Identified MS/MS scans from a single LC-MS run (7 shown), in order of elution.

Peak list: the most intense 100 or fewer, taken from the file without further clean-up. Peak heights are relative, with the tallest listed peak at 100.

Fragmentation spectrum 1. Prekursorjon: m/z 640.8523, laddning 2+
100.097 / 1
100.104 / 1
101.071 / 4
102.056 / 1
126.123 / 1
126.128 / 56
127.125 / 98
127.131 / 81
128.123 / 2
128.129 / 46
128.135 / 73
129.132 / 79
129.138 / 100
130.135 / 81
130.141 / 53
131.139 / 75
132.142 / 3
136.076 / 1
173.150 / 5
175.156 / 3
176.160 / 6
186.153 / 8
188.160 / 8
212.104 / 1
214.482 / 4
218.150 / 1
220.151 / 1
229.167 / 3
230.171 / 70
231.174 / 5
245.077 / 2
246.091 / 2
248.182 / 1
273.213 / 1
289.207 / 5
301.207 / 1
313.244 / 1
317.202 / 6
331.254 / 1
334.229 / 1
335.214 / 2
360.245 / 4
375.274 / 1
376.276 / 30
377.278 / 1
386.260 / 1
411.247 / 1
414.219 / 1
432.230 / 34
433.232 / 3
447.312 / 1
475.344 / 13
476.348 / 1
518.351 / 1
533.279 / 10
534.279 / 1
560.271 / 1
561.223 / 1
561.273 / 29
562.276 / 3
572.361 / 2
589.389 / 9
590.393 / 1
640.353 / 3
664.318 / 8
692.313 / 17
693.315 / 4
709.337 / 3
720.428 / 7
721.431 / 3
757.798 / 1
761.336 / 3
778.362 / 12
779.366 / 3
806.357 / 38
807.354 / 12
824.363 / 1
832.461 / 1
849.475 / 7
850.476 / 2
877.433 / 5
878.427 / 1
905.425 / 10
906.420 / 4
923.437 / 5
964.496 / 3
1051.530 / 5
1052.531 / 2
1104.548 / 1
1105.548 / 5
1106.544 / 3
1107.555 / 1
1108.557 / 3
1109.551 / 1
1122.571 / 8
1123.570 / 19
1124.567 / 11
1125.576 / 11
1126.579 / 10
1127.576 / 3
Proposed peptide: [+229.1629]-SDEMNVK[+229.1629]
Certainty: 99%
Modifications: a TMT 6/10/11-plex tag on the N-terminus and a TMT 6/10/11-plex tag on K7
Fragment assignments:
tag reporter	129.14
tag reporter	127.13
tag reporter	127.13
tag reporter	130.14
tag reporter	129.13
tag reporter	131.14
tag reporter	128.14
whole tag	230.17
tag reporter	126.13
tag reporter	130.14
tag reporter	128.13
b(5)	806.36
b(2)	432.23
y(1)	376.28
b(3)	561.27
b(4)	692.31
y(2)	475.34
b(5) iso1	807.35
a(5)	778.36
a(3)	533.28
b(6)	905.43
y(3)	589.39
a(4)	664.32
y(5)	849.48
y(4)	720.43
b(1)	317.20
a(6)	877.43
a(1)	289.21
whole tag iso1	231.17
b(4) iso1	693.32
y(6)	964.50
b(2) iso1	433.23
y(4) iso1	721.43
b(3) iso1	562.28
tag reporter iso1	132.14
a(5) iso1	779.37
y(5) iso1	850.48
y(3)-NH3	572.36
int MN	246.09
tag reporter	128.12
int DE	245.08
y(1) iso1	377.28
a(3) iso1	534.28
tag reporter	126.12
y(3) iso1	590.39
y(2) iso1	476.35
b(2)-H2O	414.22
imm(E)	102.06

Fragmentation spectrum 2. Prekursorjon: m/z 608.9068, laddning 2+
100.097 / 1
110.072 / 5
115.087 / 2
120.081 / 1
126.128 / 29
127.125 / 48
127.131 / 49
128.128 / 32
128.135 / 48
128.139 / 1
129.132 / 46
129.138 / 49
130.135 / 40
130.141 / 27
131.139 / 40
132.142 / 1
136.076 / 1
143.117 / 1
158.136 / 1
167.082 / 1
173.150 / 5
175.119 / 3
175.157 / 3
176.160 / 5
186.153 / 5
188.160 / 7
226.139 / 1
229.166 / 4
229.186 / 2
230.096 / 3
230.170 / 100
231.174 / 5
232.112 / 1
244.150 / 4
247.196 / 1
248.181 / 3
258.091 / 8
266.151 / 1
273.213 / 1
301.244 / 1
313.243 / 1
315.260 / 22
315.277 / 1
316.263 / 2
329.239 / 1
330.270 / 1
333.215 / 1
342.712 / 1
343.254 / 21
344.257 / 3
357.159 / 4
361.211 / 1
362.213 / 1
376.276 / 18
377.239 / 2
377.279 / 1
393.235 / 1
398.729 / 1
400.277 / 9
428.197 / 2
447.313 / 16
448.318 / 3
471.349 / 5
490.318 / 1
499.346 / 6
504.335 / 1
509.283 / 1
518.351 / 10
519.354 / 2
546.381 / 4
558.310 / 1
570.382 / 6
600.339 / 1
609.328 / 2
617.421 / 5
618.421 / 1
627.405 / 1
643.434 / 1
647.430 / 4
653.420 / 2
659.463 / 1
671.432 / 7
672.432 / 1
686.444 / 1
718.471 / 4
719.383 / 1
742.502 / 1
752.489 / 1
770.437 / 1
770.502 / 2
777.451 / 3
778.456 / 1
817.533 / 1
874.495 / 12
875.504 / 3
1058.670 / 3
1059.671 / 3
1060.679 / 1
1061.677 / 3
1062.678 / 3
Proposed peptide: [+229.1629]-LGVATVAK[+229.1629]
Certainty: 99%
Modifications: a TMT 6/10/11-plex tag on the N-terminus and a TMT 6/10/11-plex tag on K8
Fragment assignments:
whole tag	230.17
tag reporter	129.14
tag reporter	127.13
tag reporter	127.13
tag reporter	128.14
tag reporter	129.13
tag reporter	131.14
tag reporter	130.14
tag reporter	128.13
tag reporter	126.13
tag reporter	130.14
a(1)	315.26
b(1)	343.25
y(1)	376.28
y(2)	447.31
b(2)	400.28
b(5)	671.43
b(4)	570.38
b(3)	499.35
whole tag iso1	231.17
a(3)	471.35
y(5)	718.47
y(4)	647.43
y(3)	546.38
y(2) iso1	448.32
b(1) iso1	344.26
b(6)	770.50
a(1) iso1	316.26
b(5)-H2O	653.42
y(1) iso1	377.28
a(6)	742.50
b(6)-H2O	752.49
tag reporter iso1	132.14
tag reporter	128.14
y(6)	817.53
b(5) iso1	672.43
a(5)	643.43
Further peaks fit a co-eluting peptide: [+229.1629]-LPC[+57.0215]VAAK[+229.1629] [z=2] - y(3) 518.35, b(3) 600.34, y(4) 617.42, y(5) 777.45

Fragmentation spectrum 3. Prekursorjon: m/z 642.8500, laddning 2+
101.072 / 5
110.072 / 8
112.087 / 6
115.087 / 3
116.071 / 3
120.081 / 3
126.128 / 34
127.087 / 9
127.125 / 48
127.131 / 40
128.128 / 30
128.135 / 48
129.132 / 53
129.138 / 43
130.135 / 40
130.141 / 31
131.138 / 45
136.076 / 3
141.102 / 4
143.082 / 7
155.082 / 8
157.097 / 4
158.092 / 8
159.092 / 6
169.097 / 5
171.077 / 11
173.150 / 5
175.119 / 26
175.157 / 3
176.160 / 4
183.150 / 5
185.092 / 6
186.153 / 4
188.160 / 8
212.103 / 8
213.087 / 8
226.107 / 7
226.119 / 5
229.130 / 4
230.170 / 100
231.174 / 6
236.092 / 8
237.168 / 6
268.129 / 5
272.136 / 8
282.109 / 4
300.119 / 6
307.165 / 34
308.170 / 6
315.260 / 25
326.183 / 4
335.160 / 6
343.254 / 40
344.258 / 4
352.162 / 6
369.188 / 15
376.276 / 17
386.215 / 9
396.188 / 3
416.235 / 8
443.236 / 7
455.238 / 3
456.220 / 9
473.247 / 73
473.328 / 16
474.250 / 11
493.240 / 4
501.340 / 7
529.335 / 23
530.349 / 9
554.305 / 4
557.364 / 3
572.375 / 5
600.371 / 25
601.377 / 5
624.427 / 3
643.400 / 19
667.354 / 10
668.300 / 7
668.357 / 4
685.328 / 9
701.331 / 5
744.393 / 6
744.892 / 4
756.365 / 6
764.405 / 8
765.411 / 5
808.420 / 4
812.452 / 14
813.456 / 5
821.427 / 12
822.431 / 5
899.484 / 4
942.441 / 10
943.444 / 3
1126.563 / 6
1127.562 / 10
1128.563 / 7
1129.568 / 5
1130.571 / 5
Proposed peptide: [+229.1629]-LWAPDSPNR
Certainty: 99%
Modifications: a TMT 6/10/11-plex tag on the N-terminus
Fragment assignments:
whole tag	230.17
y(4)	473.25
tag reporter	129.13
tag reporter	128.14
tag reporter	127.13
tag reporter	131.14
tag reporter	129.14
b(1)	343.25
tag reporter	130.14
tag reporter	127.13
tag reporter	126.13
tag reporter	130.14
tag reporter	128.13
y(1)	175.12
b(3)	600.37
a(1)	315.26
b(2)	529.34
y(3)-NH3	369.19
b(5)	812.45
y(4) iso1	474.25
y(8)	942.44
y(4)-NH3	456.22
y(6)	685.33
y(3)	386.22
y(2)-NH3	272.14
y(1)-NH3	158.09
y(6)-NH3	668.30
a(2)	501.34
whole tag iso1	231.17
imm(R-NH3)	112.09
y(7)	756.37
imm(W)	159.09
int PDS	300.12
a(3)	572.38
b(3) iso1	601.38
b(5) iso1	813.46
b(6)	899.48
int PDS-H2O	282.11
b(1) iso1	344.26
y(4)-H2O	455.24
y(8) iso1	943.44

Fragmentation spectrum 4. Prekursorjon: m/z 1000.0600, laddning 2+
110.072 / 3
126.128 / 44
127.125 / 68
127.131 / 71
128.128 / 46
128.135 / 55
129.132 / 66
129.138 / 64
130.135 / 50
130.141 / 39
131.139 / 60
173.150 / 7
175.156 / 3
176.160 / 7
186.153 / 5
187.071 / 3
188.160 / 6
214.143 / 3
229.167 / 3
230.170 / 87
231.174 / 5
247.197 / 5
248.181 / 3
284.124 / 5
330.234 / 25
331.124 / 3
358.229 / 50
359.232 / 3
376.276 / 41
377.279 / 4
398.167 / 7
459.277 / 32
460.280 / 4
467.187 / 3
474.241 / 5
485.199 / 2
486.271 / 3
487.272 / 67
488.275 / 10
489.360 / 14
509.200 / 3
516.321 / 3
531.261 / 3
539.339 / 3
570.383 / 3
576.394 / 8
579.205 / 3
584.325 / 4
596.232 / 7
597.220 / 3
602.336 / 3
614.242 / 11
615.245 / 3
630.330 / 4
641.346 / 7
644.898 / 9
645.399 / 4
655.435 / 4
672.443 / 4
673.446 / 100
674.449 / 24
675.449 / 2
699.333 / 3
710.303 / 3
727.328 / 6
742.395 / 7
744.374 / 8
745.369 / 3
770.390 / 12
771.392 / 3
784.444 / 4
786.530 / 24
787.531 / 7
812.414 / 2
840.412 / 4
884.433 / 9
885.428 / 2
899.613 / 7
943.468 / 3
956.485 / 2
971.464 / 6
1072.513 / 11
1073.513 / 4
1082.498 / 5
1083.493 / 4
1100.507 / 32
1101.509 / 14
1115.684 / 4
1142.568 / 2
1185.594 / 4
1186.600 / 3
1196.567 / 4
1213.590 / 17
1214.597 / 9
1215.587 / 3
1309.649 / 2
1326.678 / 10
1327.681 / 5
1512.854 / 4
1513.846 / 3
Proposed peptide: [+229.1629]-QEPGENSEILPSLK[+229.1629]
Certainty: 99%
Modifications: a TMT 6/10/11-plex tag on the N-terminus and a TMT 6/10/11-plex tag on K14
Fragment assignments:
y(4)	673.45
whole tag	230.17
tag reporter	127.13
tag reporter	127.13
b(2)	487.27
tag reporter	129.13
tag reporter	129.14
tag reporter	131.14
tag reporter	128.14
b(1)	358.23
tag reporter	130.14
tag reporter	128.13
tag reporter	126.13
y(1)	376.28
tag reporter	130.14
a(2)	459.28
b(8)	1100.51
a(1)	330.23
y(4) iso1	674.45
y(5)	786.53
b(9)	1213.59
b(8) iso1	1101.51
y(2)	489.36
b(5)	770.39
int PGENSE	614.24
a(8)	1072.51
b(2) iso1	488.28
b(10)	1326.68
b(9) iso1	1214.60
b(6)	884.43
y(3)	576.39
int PGEN	398.17
y(5) iso1	787.53
b(4)	641.35
a(5)	742.40
y(6)	899.61
b(7)	971.46
int EPG	284.12
b(10) iso1	1327.68
whole tag iso1	231.17
b(8)-H2O	1082.50
a(2) iso1	460.28
a(9)	1185.59
y(12)	1512.85
y(1) iso1	377.28
a(8) iso1	1073.51
y(4)-H2O	655.44
b(8)-H2O iso1	1083.49
b(3)	584.33
y(8)	1115.68
b(9)-NH3	1196.57
b(5) iso1	771.39
b(1) iso1	359.23
int GE	187.07
a(7)	943.47
a(9) iso1	1186.60
y(12) iso1	1513.85
int PGENSE iso1	615.25
int ENS	331.12
y(4) iso2	675.45
int PGENS	485.20
b(10)-NH3	1309.65

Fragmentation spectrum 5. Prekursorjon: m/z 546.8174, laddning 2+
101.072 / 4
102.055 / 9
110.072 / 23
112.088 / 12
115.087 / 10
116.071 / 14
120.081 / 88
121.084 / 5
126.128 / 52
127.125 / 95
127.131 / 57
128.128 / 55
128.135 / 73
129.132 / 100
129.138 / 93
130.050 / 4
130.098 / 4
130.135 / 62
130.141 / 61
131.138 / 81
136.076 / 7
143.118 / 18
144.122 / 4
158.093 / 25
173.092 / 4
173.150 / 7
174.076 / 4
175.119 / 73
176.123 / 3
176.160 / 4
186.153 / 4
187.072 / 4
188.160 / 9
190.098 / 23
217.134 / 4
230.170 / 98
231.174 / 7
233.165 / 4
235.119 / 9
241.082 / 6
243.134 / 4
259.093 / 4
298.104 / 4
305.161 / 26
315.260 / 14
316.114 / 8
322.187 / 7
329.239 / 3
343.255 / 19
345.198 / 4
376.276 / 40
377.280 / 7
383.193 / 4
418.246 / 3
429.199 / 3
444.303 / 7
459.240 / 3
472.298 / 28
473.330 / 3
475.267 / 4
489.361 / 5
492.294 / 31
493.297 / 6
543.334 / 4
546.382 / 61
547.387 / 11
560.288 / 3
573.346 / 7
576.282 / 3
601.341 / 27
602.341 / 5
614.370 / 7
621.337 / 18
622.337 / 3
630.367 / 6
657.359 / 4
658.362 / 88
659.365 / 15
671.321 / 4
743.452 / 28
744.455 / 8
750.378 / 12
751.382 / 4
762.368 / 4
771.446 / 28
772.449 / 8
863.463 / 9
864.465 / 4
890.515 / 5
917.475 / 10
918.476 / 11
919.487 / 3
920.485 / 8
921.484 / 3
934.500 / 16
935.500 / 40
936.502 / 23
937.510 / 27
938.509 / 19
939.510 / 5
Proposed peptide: [+229.1629]-LEEGLFR
Certainty: 99%
Modifications: a TMT 6/10/11-plex tag on the N-terminus
Fragment assignments:
tag reporter	129.13
whole tag	230.17
tag reporter	127.13
tag reporter	129.14
imm(F)	120.08
b(4)	658.36
tag reporter	131.14
tag reporter	128.14
y(1)	175.12
tag reporter	130.14
tag reporter	130.14
tag reporter	127.13
tag reporter	128.13
tag reporter	126.13
y(4)	492.29
a(5)	743.45
b(2)	472.30
b(5)	771.45
b(3)	601.34
y(2)-NH3	305.16
y(1)-NH3	158.09
b(1)	343.26
y(5)	621.34
b(4) iso1	659.37
a(1)	315.26
imm(R-NH3)	112.09
y(6)	750.38
imm(E)	102.06
int EEG	316.11
b(5) iso1	772.45
a(5) iso1	744.46
a(3)	573.35
whole tag iso1	231.17
y(2)	322.19
a(2)	444.30
a(4)	630.37
int EE-H2O	241.08
y(4) iso1	493.30
imm(F) iso1	121.08
b(3) iso1	602.34
y(4)-NH3	475.27
int EE	259.09
int EEG-H2O	298.10
int EG	187.07
y(6) iso1	751.38
int EEGL	429.20
y(1) iso1	176.12
y(5) iso1	622.34
y(3)-NH3	418.25

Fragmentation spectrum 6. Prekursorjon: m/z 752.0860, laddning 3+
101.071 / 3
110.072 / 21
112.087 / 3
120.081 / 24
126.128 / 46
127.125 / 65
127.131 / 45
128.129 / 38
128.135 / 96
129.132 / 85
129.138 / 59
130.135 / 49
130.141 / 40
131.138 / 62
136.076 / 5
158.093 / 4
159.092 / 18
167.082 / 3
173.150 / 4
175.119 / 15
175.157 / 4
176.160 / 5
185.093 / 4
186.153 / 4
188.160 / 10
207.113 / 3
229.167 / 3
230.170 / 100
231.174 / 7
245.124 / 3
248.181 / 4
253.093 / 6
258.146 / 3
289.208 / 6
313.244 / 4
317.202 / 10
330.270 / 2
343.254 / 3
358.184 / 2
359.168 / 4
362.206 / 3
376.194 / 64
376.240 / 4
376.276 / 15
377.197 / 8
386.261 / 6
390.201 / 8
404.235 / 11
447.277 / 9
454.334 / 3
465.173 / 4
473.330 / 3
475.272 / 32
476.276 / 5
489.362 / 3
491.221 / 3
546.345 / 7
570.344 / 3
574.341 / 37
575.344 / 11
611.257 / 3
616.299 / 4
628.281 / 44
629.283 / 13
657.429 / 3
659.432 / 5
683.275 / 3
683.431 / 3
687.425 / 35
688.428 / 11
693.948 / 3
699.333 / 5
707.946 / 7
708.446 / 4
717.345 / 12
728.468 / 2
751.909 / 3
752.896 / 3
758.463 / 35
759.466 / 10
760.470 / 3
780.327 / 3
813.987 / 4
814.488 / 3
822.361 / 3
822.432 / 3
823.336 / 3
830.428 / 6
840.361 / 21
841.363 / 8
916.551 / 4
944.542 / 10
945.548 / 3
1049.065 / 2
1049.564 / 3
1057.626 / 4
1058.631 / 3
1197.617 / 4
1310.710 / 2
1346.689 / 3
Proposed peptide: [+229.1629]-SSAVLAWLK[+229.1629]PDHDGGSR
Certainty: 99%
Modifications: a TMT 6/10/11-plex tag on the N-terminus and a TMT 6/10/11-plex tag on K9
Fragment assignments:
whole tag	230.17
tag reporter	128.14
tag reporter	129.13
tag reporter	127.13
y(4)	376.19
tag reporter	131.14
tag reporter	129.14
tag reporter	130.14
tag reporter	126.13
tag reporter	127.13
y(6)	628.28
tag reporter	130.14
tag reporter	128.13
b(4)	574.34
b(6)	758.46
b(5)	687.43
b(3)	475.27
y(8)	840.36
imm(H)	110.07
imm(W)	159.09
y(1)	175.12
y(6) iso1	629.28
b(5) iso1	688.43
b(2)	404.24
b(4) iso1	575.34
b(7)	944.54
b(1)	317.20
b(6) iso1	759.47
a(3)	447.28
y(4) iso1	377.20
y(8) iso1	841.36
whole tag iso1	231.17
b(9)(2+)	707.95
a(4)	546.35
int DH	253.09
a(1)	289.21
a(5)	659.43
b(3) iso1	476.28
int PDHD	465.17
y(4)-NH3	359.17
b(8)	1057.63
y(1)-NH3	158.09
b(9)(2+) iso1	708.45
b(11)(2+)	813.99
y(9)	1197.62
a(2)	376.24
a(7)	916.55
y(5)	491.22
int WLK[+229.1629]	657.43
imm(R-NH3)	112.09
b(7) iso1	945.55
int LK[+229.1629]PD	683.43
y(2)-NH3	245.12
int K[+229.1629]PD	570.34
int SAV	258.15
b(11)(2+) iso1	814.49
b(8) iso1	1058.63
y(6)-NH3	611.26
y(8)-NH3	823.34
b(6) iso2	760.47
y(4)-H2O	358.18
y(10)	1310.71
int AWLK[+229.1629]	728.47

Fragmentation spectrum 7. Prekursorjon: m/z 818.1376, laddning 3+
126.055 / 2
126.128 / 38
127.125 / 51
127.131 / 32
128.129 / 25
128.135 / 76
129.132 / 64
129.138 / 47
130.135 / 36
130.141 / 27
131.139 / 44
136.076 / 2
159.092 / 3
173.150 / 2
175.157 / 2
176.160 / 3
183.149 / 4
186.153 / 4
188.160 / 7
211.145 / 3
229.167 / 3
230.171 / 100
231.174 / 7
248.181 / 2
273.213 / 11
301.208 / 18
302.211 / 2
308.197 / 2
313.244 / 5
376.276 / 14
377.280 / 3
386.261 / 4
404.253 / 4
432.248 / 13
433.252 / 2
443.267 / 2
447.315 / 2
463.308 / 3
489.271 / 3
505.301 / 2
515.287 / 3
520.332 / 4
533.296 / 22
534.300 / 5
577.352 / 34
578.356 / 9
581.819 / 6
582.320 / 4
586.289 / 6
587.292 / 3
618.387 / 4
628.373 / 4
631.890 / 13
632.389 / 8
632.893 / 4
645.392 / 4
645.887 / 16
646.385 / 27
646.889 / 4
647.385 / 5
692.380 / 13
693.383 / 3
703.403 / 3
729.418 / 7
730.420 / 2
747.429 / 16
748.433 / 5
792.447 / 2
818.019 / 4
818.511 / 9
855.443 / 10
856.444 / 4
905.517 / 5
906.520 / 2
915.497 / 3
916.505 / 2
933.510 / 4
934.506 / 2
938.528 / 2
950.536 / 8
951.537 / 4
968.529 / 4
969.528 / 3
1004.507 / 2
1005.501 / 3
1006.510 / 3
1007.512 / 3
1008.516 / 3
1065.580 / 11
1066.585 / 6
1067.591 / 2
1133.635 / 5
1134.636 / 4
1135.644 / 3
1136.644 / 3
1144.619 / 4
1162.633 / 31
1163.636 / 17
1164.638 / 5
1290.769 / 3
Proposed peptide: [+229.1629]-AMTITWK[+229.1629]PPLYDGGSK[+229.1629]
Certainty: 99%
Modifications: a TMT 6/10/11-plex tag on the N-terminus, a TMT 6/10/11-plex tag on K7 and a TMT 6/10/11-plex tag on K16
Fragment assignments:
whole tag	230.17
tag reporter	128.14
tag reporter	129.13
tag reporter	127.13
tag reporter	129.14
tag reporter	131.14
tag reporter	126.13
tag reporter	130.14
y(4)	577.35
tag reporter	127.13
y(9)	1162.63
b(4)	646.39
tag reporter	130.14
tag reporter	128.13
b(3)	533.30
b(1)	301.21
y(9) iso1	1163.64
b(7)(2+)	645.89
b(5)	747.43
y(1)	376.28
b(2)	432.25
y(5)	692.38
y(8)	1065.58
a(1)	273.21
y(6)	855.44
y(4) iso1	578.36
whole tag iso1	231.17
b(5)-H2O	729.42
int PPLYD	586.29
y(9)(2+)	581.82
y(8) iso1	1066.59
a(6)	905.52
b(4) iso1	647.39
y(9) iso2	1164.64
b(5) iso1	748.43
b(3) iso1	534.30
int PL-CO	183.15
a(4)	618.39
y(9)(2+) iso1	582.32
y(7)	968.53
int TWK[+229.1629]	645.39
y(6) iso1	856.44
a(2)	404.25
b(4)-H2O	628.37
b(6)	933.51
y(3)	520.33
y(9)-H2O	1144.62
y(2)	463.31
b(3)-H2O	515.29
int PL	211.15
b(6)-H2O	915.50
y(5) iso1	693.38
int PPLYD iso1	587.29
b(7)	1290.77
y(7) iso1	969.53
y(1) iso1	377.28
imm(W)	159.09
a(3)	505.30
imm(Y)	136.08
b(5)-H2O iso1	730.42
int PPL	308.20
b(2) iso1	433.25
b(12)(2+)	938.53
y(8) iso2	1067.59
b(6) iso1	934.51
a(6) iso1	906.52
b(1) iso1	302.21
b(6)-H2O iso1	916.51

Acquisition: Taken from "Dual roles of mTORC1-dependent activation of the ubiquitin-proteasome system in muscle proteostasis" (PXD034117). Species sampled: Mus musculus. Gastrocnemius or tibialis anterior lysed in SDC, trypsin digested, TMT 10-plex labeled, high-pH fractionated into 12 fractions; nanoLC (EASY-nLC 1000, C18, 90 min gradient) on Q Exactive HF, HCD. The sample: material: skeletal muscle. The digesting enzyme was trypsin. The measurements were made on Q Exactive HF.